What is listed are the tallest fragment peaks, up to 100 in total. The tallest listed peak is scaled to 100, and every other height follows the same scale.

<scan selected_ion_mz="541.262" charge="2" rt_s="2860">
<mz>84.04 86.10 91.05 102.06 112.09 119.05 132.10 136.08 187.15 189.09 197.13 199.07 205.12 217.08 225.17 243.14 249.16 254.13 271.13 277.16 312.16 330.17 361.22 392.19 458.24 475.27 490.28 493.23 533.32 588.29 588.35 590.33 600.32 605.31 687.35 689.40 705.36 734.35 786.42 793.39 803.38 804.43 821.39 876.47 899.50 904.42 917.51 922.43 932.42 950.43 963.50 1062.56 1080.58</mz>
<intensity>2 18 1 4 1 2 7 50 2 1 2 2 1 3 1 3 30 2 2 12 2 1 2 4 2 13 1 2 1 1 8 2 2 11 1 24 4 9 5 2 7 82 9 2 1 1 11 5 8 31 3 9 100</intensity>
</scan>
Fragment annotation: {"132.10": "y1 +L", "490.28": "b4", "605.31": "b5 +D", "734.35": "b6 +E", "821.39": "b7 +S", "950.43": "b8 +E", "243.14": "y2-18", "330.17": "y3-18", "588.29": "b5-17", "803.38": "b7-18", "932.42": "b8-18", "793.39": "a7", "922.43": "a8", "84.04": "imm(E-18)", "86.10": "imm(L/I)", "102.06": "imm(E)", "112.09": "imm(R-17)", "136.08": "imm(Y)"}
First choice: RLYGDESEL
Confidence in the match: confident
Molecular formula: C46H72N12O18 | Theoretical neutral mass: 1080.5088 Da | Intensity explained: 33% | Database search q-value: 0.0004 | Source protein: WD repeat-containing protein 11 (WDR11, Q9BZH6) | Position in protein: 918-926 | Precursor neutral mass: 1080.509 Da | Order not shown by the fragments: R1-G4
Likely also present: YLDTINRSV (2+), giving y2 205.12, b2 277.16, y3 361.22, b3 392.19, y4 475.27, b4 493.23, y5 588.35, y6 689.40, y7 804.43, b7 876.47, y8 917.51, b8 963.50

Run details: The material is from Homo sapiens. Sample details: run type: fraction series; strain: SK-N-MC expressing HLA-A*02:01; material: cells; health: Ewing sarcoma; treatment: untreated; extract: HLA class I peptides (bb7.2 immunoprecipitation); fraction: 6. Undigested sample; no protease applied. Acquisition instrument: Orbitrap Fusion.